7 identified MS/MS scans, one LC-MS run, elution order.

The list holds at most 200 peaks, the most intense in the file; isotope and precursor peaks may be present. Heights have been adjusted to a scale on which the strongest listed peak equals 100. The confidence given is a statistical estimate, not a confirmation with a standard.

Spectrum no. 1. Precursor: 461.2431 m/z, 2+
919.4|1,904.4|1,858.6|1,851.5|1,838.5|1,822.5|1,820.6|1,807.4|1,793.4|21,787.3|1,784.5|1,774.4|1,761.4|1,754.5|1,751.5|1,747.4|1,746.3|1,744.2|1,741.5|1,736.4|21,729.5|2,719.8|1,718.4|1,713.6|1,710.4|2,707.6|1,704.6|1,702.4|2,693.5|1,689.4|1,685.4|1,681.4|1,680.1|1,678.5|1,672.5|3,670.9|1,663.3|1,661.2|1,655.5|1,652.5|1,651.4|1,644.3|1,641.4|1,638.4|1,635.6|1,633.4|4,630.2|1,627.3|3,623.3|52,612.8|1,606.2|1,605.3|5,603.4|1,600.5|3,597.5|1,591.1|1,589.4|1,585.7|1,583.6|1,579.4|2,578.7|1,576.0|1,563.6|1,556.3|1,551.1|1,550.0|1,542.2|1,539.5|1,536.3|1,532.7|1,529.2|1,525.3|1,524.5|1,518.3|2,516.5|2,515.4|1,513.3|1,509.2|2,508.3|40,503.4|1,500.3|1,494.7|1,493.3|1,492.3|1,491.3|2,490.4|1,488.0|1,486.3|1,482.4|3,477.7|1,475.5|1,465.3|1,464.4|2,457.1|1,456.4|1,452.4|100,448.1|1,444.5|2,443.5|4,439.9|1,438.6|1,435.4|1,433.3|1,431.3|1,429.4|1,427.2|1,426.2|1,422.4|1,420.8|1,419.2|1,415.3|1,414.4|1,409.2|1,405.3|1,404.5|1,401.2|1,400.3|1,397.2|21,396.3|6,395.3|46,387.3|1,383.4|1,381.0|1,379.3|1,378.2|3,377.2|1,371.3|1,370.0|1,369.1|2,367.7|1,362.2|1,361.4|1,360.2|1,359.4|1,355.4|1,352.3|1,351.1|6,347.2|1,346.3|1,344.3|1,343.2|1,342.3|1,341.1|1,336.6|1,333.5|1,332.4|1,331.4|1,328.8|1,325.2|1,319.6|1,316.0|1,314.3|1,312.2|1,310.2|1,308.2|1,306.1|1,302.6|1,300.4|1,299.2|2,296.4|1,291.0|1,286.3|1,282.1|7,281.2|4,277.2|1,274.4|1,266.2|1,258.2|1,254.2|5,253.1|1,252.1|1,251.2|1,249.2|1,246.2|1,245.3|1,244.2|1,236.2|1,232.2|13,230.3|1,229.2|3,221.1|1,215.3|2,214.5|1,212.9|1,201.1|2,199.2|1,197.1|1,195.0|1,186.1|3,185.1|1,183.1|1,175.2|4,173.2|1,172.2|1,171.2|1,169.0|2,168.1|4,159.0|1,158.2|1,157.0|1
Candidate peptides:
1) QGLDLYGR (confident)
Elemental formula: C40H64N12O13; Error: +0.1 ppm; Backbone bonds with an ion: 7 of 7; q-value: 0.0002; Measured neutral mass: 920.472 Da; Stretches of unproven order: none
Peak identities: 168.1 (b2-H2O); 175.2 (y1); 186.1 (b2); 232.2 (y2); 281.2 (b3-H2O); 282.1 (b3-NH3); 299.2 (b3); 378.2 (y3-NH3); 379.3 (y3-NH3 13C); 395.3 (y3); 397.2 (b4-NH3 or y7(2+)); 452.4 (p-H2O(2+)); 508.3 (y4); 605.3 (y5-H2O); 606.2 (y5-H2O 13C); 623.3 (y5); 672.5 (b6-H2O); 736.4 (y6); 793.4 (y7)

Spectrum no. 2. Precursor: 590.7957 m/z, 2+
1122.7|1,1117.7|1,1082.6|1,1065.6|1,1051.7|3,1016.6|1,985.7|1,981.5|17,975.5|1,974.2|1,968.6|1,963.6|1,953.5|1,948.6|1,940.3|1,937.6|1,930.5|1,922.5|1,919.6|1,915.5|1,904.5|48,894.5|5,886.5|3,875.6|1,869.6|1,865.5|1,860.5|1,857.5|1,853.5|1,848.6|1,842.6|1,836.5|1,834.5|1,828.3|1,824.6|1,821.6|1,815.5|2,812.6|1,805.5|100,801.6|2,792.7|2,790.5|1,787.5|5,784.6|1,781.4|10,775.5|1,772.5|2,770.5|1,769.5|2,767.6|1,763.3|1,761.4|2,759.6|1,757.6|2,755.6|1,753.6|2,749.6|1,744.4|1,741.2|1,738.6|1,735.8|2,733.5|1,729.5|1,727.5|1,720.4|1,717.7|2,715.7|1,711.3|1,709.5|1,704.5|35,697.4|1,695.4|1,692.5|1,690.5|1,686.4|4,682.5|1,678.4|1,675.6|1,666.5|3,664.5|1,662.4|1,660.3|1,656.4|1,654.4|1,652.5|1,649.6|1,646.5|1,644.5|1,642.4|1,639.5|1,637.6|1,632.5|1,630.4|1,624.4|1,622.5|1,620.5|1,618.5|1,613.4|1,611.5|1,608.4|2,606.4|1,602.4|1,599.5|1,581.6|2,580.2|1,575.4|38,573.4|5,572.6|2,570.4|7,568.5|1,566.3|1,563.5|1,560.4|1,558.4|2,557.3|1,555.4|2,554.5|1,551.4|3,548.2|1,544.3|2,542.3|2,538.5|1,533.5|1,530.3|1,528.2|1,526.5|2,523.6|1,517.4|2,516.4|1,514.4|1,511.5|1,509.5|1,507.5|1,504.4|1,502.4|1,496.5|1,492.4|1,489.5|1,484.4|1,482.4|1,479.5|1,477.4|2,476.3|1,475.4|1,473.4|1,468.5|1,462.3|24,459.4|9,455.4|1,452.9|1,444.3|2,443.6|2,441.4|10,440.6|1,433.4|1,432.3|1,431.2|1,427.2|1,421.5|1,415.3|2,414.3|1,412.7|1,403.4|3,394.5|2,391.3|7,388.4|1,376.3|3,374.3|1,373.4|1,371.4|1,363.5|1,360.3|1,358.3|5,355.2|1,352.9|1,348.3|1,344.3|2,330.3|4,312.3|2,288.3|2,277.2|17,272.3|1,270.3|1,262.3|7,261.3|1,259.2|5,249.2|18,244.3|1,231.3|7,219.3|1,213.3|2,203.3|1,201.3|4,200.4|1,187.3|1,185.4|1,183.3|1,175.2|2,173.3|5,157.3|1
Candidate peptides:
1) EFVTELAESR (confident)
Elemental formula: C51H81N13O19; Error: -0.3 ppm; Backbone bonds with an ion: 8 of 9; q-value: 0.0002; Measured neutral mass: 1179.577 Da; Stretches of unproven order: S9-R10
Peak identities: 249.2 (a2); 259.2 (b2-H2O); 262.3 (y2); 277.2 (b2); 288.3 (y5(2+)); 358.3 (b3-H2O); 376.3 (b3); 391.3 (y3); 403.4 (y7(2+)); 444.3 (y4-H2O); 459.4 (b4-H2O); 462.3 (y4); 477.4 (b4); 575.4 (y5); 686.4 (y6-H2O); 704.5 (y6); 787.5 (y7-H2O); 805.5 (y7); 886.5 (y8-H2O); 904.5 (y8); 1051.7 (y9)

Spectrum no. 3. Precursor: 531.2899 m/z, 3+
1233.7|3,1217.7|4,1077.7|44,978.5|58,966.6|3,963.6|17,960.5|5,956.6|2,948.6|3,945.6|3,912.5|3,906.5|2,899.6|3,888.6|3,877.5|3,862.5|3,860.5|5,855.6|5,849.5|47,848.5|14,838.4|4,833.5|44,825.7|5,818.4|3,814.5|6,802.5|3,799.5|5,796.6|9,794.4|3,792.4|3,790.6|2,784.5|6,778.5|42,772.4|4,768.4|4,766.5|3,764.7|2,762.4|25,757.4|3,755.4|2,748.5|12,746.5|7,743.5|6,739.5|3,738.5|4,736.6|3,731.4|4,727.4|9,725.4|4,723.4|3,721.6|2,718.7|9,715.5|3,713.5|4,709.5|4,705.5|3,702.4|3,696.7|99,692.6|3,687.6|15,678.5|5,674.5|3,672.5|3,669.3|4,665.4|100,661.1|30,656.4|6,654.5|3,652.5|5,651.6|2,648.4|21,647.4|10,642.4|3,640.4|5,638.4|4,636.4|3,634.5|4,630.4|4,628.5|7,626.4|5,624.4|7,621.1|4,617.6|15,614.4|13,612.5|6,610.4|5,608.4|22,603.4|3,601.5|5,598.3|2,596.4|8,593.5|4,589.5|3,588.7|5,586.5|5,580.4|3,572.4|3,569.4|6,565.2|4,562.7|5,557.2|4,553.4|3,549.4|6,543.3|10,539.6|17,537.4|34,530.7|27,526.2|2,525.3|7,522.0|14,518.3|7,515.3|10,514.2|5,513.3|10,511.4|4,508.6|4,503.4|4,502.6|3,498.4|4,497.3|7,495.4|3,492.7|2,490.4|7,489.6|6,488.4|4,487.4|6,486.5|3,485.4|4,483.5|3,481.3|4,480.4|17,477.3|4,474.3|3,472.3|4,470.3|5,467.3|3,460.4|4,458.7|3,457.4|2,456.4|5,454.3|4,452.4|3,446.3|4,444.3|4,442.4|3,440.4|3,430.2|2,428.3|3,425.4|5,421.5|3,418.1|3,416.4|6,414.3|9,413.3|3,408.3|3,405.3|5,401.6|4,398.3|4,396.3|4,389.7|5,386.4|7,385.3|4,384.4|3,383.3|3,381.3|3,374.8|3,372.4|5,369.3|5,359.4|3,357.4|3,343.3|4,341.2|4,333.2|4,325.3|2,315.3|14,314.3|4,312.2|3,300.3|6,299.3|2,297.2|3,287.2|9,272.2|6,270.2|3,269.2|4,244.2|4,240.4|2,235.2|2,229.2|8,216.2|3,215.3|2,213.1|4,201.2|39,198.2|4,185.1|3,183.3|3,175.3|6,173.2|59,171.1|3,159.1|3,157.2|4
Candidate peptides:
1) TVASGVVEALGAGPAHR (confident)
Elemental formula: C68H114N22O22; Error: +0.0 ppm; Backbone bonds with an ion: 14 of 16; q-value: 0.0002; Measured neutral mass: 1590.848 Da; Stretches of unproven order: T1-V2, G5-V6
Peak identities: 173.2 (a2); 175.3 (y1); 201.2 (b2); 272.2 (b3); 312.2 (y2); 383.3 (y3); 480.4 (y4); 481.3 (y4 13C); 515.3 (b6); 537.4 (y5); 539.6 (y11(2+)); 596.4 (b7-H2O or b14-H2O(2+)); 608.4 (y6); 614.4 (b7); 617.6 (y13(2+)); 647.4 (y7-H2O); 648.4 (y7-NH3); 661.1 (y14(2+)); 665.4 (y7); 687.6 (y15-H2O(2+)); 696.7 (y15(2+)); 743.5 (b8); 778.5 (y8); 814.5 (b9); 849.5 (y9); 978.5 (y10); 1077.7 (y11); 1233.7 (y13)

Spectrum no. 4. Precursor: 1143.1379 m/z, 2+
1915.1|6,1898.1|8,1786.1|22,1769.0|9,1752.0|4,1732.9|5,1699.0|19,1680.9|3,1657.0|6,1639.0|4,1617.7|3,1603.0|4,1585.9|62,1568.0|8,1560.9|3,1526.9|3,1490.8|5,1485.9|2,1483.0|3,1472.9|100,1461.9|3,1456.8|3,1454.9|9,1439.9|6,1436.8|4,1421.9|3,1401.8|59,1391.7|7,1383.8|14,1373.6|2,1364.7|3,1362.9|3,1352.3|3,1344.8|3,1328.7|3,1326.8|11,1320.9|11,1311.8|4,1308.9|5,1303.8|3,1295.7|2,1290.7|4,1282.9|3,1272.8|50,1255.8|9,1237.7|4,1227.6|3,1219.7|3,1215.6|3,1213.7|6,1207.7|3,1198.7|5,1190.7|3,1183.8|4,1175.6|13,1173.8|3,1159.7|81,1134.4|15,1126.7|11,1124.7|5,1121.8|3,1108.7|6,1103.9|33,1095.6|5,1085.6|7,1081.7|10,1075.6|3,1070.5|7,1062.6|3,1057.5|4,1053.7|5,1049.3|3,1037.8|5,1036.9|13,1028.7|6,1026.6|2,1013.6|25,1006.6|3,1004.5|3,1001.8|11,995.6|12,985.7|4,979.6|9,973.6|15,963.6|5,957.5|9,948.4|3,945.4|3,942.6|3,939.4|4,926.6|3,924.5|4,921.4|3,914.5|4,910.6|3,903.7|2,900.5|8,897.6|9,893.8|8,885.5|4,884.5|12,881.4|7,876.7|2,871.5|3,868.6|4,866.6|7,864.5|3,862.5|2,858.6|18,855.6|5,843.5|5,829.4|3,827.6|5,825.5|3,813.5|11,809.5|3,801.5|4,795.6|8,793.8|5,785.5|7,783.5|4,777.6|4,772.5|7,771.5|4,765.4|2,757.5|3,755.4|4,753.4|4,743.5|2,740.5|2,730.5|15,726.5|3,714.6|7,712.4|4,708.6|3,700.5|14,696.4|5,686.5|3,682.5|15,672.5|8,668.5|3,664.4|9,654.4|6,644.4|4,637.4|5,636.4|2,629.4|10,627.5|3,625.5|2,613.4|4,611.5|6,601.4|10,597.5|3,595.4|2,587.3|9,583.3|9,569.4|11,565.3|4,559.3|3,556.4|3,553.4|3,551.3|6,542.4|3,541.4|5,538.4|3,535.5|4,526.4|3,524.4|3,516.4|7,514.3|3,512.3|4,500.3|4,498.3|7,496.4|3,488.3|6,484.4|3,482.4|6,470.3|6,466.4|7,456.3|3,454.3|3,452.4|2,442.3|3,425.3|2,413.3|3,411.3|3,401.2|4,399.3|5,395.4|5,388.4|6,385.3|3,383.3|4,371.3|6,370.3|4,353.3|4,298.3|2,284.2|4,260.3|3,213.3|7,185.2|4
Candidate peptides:
1) VLASESLLAEIGEDKTLQQLK (confident)
Elemental formula: C100H173N25O35; Error: +3.8 ppm; Backbone bonds with an ion: 18 of 20; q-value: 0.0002; Measured neutral mass: 2284.261 Da; Stretches of unproven order: V1-L2, L20-K21
Peak identities: 185.2 (a2); 213.3 (b2); 260.3 (y2); 284.2 (b3); 353.3 (b4-H2O); 370.3 (y3-H2O); 388.4 (y3); 482.4 (b5-H2O); 498.3 (y4-H2O); 500.3 (b5); 516.4 (y4); 559.3 (a6); 569.4 (b6-H2O); 587.3 (b6); 611.5 (y5-H2O); 629.4 (y5); 672.5 (a7); 682.5 (b7-H2O); 700.5 (b7); 730.5 (y6); 795.6 (b8-H2O); 813.5 (b8); 858.6 (y7); 866.6 (b9-H2O); 884.5 (b9); 885.5 (b9 13C); 893.8 (y16(2+)); 973.6 (y8); 995.6 (b10-H2O); 1001.8 (y18(2+)); 1013.6 (b10); 1085.6 (y9-NH3); 1108.7 (b11-H2O); 1126.7 (b11); 1134.4 (p-H2O(2+)); 1159.7 (y10); 1183.8 (b12); 1255.8 (y11-NH3); 1272.8 (y11); 1383.8 (y12-H2O); 1401.8 (y12); 1454.9 (y13-H2O); 1472.9 (y13); 1568.0 (y14-H2O); 1585.9 (y14); 1639.0 (b16-H2O); 1657.0 (b16); 1699.0 (y15); 1752.0 (b17-H2O); 1769.0 (y16-NH3); 1786.1 (y16); 1898.1 (b18); 1915.1 (y17)

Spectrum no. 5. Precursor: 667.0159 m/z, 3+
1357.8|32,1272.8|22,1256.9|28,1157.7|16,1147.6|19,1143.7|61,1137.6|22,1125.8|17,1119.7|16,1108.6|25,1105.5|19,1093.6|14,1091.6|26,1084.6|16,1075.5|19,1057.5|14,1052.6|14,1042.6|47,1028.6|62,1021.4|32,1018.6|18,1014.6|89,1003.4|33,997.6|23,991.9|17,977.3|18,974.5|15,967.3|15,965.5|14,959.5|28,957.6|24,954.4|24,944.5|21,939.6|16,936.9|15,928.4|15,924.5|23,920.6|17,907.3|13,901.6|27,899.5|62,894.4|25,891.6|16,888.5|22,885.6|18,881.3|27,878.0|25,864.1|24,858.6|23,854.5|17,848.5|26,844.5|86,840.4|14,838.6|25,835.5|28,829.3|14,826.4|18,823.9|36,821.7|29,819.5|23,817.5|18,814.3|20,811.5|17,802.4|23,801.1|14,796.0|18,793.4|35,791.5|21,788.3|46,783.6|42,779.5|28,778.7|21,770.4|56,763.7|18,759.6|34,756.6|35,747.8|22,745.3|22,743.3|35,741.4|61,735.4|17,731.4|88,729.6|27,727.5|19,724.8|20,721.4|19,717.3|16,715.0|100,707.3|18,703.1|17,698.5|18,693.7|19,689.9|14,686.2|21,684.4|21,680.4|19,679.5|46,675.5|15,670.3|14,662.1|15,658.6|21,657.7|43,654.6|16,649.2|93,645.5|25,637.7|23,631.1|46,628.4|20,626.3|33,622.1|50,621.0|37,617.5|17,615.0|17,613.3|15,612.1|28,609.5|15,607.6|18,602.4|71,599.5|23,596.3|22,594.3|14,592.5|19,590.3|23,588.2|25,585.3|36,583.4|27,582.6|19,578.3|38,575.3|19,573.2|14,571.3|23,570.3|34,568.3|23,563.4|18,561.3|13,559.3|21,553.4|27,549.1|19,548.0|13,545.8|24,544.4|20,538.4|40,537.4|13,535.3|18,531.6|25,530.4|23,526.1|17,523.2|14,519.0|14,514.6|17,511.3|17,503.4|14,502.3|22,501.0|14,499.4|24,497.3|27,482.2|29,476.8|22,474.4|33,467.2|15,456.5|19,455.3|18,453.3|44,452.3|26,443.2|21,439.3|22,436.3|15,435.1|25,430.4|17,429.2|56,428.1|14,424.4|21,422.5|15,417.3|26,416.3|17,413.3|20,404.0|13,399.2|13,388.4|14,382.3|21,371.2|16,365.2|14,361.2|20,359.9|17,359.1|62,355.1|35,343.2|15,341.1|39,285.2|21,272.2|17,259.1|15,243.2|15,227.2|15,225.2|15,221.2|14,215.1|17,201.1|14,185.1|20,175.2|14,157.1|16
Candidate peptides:
1) AISGSPETIEGLLEQLADR (confident)
Elemental formula: C85H143N23O32; Error: -0.5 ppm; Backbone bonds with an ion: 12 of 18; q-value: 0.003; Measured neutral mass: 1998.026 Da; Stretches of unproven order: A1-I2, S3-S5, P6-E7, T8-I9, A17-D18
Peak identities: 157.1 (y1-H2O or a2); 175.2 (y1); 185.1 (b2); 272.2 (b3 or y2-H2O); 343.2 (y3-H2O); 361.2 (y3); 416.3 (b5); 429.2 (b9(2+)); 474.4 (y4); 578.3 (b12(2+)); 602.4 (y5); 679.5 (y12(2+)); 731.4 (y6); 844.5 (y7); 939.6 (y8-H2O); 957.6 (y8); 1014.6 (y9); 1042.6 (b11); 1143.7 (y10); 1357.8 (y12)

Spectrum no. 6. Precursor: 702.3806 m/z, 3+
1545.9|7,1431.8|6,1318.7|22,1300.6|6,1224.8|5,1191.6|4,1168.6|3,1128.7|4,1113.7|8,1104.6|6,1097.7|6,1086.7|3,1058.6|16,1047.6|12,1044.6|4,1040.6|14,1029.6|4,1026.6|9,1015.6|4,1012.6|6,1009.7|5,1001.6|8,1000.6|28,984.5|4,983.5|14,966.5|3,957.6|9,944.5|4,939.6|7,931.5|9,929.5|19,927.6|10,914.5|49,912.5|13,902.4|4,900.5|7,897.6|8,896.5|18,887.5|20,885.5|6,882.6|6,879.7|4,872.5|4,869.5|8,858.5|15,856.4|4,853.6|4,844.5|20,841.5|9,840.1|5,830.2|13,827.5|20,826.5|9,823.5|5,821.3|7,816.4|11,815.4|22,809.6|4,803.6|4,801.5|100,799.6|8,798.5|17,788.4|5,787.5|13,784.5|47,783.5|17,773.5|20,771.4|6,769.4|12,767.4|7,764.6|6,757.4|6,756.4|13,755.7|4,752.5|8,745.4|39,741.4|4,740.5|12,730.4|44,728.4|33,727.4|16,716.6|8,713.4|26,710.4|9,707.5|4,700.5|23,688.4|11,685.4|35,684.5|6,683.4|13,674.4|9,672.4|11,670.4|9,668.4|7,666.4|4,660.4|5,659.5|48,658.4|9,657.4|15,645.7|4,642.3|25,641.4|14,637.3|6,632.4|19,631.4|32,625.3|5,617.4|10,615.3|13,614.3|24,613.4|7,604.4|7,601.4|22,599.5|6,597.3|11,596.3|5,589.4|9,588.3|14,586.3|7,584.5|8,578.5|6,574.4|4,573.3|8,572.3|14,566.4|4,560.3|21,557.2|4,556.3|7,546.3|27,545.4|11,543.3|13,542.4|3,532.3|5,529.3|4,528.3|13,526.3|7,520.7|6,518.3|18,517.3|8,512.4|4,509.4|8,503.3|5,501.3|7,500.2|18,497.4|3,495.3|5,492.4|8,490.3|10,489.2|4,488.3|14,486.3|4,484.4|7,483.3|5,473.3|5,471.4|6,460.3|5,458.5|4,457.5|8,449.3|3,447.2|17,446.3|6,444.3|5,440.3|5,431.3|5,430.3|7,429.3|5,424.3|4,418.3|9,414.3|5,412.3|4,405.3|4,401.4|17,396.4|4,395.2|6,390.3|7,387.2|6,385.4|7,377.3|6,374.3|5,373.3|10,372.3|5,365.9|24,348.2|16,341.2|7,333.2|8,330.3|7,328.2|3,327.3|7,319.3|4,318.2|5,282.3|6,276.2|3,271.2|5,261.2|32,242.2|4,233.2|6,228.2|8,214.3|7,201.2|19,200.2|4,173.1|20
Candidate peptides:
1) VNGFQIAAISGPYLNLVSLE (confident)
Elemental formula: C97H153N23O29; Error: -0.2 ppm; Backbone bonds with an ion: 15 of 19; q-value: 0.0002; Measured neutral mass: 2104.120 Da; Stretches of unproven order: V1-G3, P12-Y13, L19-E20
Peak identities: 261.2 (y2); 271.2 (b3); 348.2 (y3); 418.3 (b4); 429.3 (y4-H2O); 447.2 (y4); 518.3 (a5); 528.3 (b5-H2O); 542.4 (y5-H2O); 546.3 (b5); 560.3 (y5); 631.4 (a6); 642.3 (b6-NH3); 657.4 (y6-NH3); 659.5 (b6); 660.4 (b6 13C); 674.4 (y6); 716.6 (b14(2+)); 730.4 (b7); 773.5 (b15(2+) or a8); 783.5 (b8-H2O); 784.5 (b8-NH3); 787.5 (y7); 788.4 (y7 13C); 801.5 (b8); 830.2 (b16(2+)); 896.5 (b9-H2O); 914.5 (b9); 983.5 (b10-H2O); 1029.6 (y9-H2O); 1047.6 (y9); 1058.6 (b11); 1104.6 (y10); 1191.6 (y11); 1318.7 (b13); 1431.8 (b14); 1545.9 (b15)

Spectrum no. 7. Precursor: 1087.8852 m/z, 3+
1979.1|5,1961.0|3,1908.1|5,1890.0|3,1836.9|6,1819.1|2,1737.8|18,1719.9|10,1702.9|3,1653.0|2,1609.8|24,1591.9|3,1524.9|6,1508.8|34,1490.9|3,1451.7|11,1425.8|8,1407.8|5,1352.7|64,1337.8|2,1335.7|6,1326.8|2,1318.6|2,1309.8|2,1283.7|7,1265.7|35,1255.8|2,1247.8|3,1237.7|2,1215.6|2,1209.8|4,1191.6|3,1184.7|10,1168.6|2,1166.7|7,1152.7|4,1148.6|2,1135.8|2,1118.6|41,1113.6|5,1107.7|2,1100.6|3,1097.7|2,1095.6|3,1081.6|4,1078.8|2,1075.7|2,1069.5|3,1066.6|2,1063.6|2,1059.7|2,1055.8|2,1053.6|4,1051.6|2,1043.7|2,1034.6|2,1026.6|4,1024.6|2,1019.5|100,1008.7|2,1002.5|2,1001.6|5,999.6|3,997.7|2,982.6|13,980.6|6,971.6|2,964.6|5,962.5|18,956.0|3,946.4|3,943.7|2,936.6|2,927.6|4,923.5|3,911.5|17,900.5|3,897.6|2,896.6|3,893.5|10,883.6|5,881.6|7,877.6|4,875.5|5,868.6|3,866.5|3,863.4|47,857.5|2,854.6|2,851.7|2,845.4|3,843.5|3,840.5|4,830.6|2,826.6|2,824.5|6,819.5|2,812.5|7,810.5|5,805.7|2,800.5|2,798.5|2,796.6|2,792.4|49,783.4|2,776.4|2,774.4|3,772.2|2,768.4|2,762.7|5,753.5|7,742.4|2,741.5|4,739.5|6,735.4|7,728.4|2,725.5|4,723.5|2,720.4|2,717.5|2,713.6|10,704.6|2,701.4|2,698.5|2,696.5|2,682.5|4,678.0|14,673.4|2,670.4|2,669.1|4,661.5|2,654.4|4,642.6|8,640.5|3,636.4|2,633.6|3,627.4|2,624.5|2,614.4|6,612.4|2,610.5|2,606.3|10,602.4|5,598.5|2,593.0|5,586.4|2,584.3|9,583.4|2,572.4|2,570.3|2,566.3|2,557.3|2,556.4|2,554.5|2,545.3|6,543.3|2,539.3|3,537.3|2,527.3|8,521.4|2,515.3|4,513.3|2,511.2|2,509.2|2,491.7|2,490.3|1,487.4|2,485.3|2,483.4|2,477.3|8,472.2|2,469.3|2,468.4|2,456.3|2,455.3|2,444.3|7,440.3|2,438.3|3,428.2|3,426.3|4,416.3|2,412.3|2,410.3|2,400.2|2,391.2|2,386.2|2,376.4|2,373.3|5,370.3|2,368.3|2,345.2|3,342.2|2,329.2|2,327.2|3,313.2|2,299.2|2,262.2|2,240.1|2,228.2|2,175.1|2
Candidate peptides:
1) GTVDATGPLVAMAVAAVQTGVSFVGVAGEETNSR (confident)
Elemental formula: C139H229N39O49S; Error: -0.3 ppm; Backbone bonds with an ion: 27 of 33; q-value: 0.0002; Measured neutral mass: 3260.634 Da; Stretches of unproven order: G1-D4, P8-L9, T31-N32, S33-R34
Peak identities: 262.2 (y2); 373.3 (b4); 426.3 (b5-H2O); 444.3 (b5); 477.3 (y4); 527.3 (b6-H2O); 545.3 (b6); 584.3 (b7-H2O); 602.4 (b7); 606.3 (y5); 642.6 (b14(2+)); 678.0 (b15(2+)); 713.6 (b16(2+)); 735.4 (y6); 792.4 (y7); 812.5 (b9); 845.4 (y8-H2O); 863.4 (y8); 893.5 (b10-H2O); 911.5 (b10); 962.5 (y9); 982.6 (b11); 1019.5 (y10); 1095.6 (b12-H2O); 1113.6 (b12); 1118.6 (y11); 1184.7 (b13); 1265.7 (y12); 1283.7 (b14); 1352.7 (y13); 1407.8 (b16-H2O); 1425.8 (b16); 1451.7 (y14); 1508.8 (y15); 1524.9 (b17); 1591.9 (y16-H2O); 1609.8 (y16); 1719.9 (y17-H2O); 1737.8 (y17); 1836.9 (y18); 1908.1 (y19)

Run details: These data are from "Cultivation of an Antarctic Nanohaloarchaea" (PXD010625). Sample details: run type: fraction series; organism: Candidatus Nanohaloarchaeum antarcticus with Halorubrum lacusprofundi (enrichment co-culture); material: cells (whole cell protein extract); extract: SDS-PAGE gel slice, in-gel trypsin digest; fraction: gel slice 52-95 kDa. Digestion protease: trypsin. Note that the instrument was Orbitrap Fusion Lumos. Fragment m/z values are accurate only to about 0.5.